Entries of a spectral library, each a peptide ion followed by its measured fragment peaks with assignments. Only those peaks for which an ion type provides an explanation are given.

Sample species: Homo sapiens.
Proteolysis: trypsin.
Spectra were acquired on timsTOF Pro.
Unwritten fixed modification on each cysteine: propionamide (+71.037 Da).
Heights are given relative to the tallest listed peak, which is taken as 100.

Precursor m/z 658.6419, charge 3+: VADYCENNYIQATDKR
moz:286.142 | I:12 | label:b3
moz:303.215 | I:18 | label:y2
moz:590.323 | I:34 | label:y5
moz:611.819 | I:8 | label:y10++
moz:676.334 | I:21 | label:y11++
moz:700.370 | I:10 | label:y6-H2O
moz:718.382 | I:100 | label:y6
moz:763.365 | I:17 | label:y12++
moz:831.468 | I:40 | label:y7
moz:980.379 | I:12 | label:b8
moz:994.530 | I:10 | label:y8
moz:1108.568 | I:8 | label:y9
moz:1222.613 | I:11 | label:y10
moz:1508.693 | I:17 | label:y12-NH3
moz:1525.699 | I:21 | label:y12
moz:1803.799 | I:65 | label:y14
moz:1857.816 | I:12 | label:y15-NH3
moz:1874.834 | I:67 | label:y15
Confidence: 99%

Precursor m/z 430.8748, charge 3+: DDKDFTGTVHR
moz:295.152 | I:76 | label:y2-NH3
moz:312.177 | I:82 | label:y2
moz:394.218 | I:23 | label:y3-NH3
moz:411.247 | I:100 | label:y3
moz:474.181 | I:42 | label:b4
moz:506.224 | I:26 | label:int. DKDF
moz:521.774 | I:26 | label:y9-H2O++
moz:551.305 | I:24 | label:y5-H2O
moz:569.313 | I:72 | label:y5
moz:722.297 | I:25 | label:b6
Confidence: 99%

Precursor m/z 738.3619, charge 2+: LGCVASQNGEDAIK
moz:260.200 | I:3 | label:y2
moz:317.166 | I:9 | label:a3
moz:331.147 | I:4 | label:int. GCV
moz:345.160 | I:23 | label:b3
moz:444.228 | I:5 | label:b4
moz:446.263 | I:4 | label:y4
moz:515.273 | I:6 | label:b5
moz:602.301 | I:3 | label:b6
moz:632.330 | I:16 | label:y6
moz:712.343 | I:7 | label:b7-H2O
moz:729.354 | I:7 | label:precursor-H2O++
moz:746.370 | I:28 | label:y7
moz:857.391 | I:7 | label:y8-NH3
moz:874.429 | I:10 | label:y8
moz:943.432 | I:3 | label:y9-H2O
moz:961.458 | I:56 | label:y9
moz:1014.483 | I:10 | label:y10-H2O
moz:1032.493 | I:100 | label:y10
moz:1131.562 | I:35 | label:y11
moz:1305.621 | I:12 | label:y12
moz:1362.637 | I:6 | label:y13
Confidence: 99%

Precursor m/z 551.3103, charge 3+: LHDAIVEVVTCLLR
moz:276.103 | I:4 | label:int. TC
moz:288.202 | I:8 | label:y2
moz:338.695 | I:4 | label:y5++
moz:366.183 | I:6 | label:b3
moz:401.290 | I:4 | label:y3
moz:437.214 | I:34 | label:b4
moz:545.646 | I:4 | label:precursor-NH3+++
moz:575.333 | I:60 | label:y4
moz:621.369 | I:4 | label:a6
moz:649.368 | I:31 | label:b6
moz:658.375 | I:3 | label:y5-H2O
moz:676.382 | I:100 | label:y5
moz:757.431 | I:9 | label:y6-H2O
moz:775.447 | I:34 | label:y6
moz:778.410 | I:55 | label:b7
moz:874.523 | I:16 | label:y7
moz:877.477 | I:22 | label:b8
moz:1003.572 | I:3 | label:y8
Confidence: 99%

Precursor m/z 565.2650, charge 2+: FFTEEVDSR
moz:262.151 | I:12 | label:y2
moz:267.150 | I:10 | label:a2
moz:377.179 | I:10 | label:y3
moz:476.251 | I:13 | label:y4
moz:605.291 | I:23 | label:y5
moz:734.335 | I:33 | label:y6
moz:817.368 | I:12 | label:y7-H2O
moz:835.381 | I:100 | label:y7
moz:964.436 | I:20 | label:y8-H2O
moz:982.442 | I:28 | label:y8
Confidence: 99%